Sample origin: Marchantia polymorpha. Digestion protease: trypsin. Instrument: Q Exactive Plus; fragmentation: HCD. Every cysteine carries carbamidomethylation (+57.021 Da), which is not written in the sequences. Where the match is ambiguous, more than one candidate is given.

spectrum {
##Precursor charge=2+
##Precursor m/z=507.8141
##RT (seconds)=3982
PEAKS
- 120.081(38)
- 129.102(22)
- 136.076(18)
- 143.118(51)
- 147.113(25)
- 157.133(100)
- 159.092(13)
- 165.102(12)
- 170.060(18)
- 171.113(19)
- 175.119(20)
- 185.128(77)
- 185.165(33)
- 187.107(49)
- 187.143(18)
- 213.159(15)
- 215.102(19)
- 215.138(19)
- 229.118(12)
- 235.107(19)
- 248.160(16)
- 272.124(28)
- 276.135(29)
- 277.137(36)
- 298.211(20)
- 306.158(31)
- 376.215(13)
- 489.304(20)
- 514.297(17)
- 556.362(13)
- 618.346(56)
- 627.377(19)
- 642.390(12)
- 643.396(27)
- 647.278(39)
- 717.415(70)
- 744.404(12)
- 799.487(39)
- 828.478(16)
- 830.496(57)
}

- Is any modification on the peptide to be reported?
  No.

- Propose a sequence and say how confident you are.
  ALLVELQTK 0.99

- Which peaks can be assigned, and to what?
  129.102 is y1-H2O+, 147.113 is y1+, 157.133 is a2+, 185.128 is b2+, 248.160 is y2+, 298.211 is b3+, 376.215 is y3+, 489.304 is y4+, 618.346 is y5+, 717.415 is y6+, 830.496 is y7+

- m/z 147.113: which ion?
  m/z 147.113 corresponds to y1+, i.e. the last residue (K), charge 1+.

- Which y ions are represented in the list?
  y1, y2, y3, y4, y5, y6 and y7.

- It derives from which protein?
  RING-Gid-type domain-containing protein (AXG93_3256s1850, A0A176VJ10), residues 57 to 65; it is shared, with other genes numbering 1.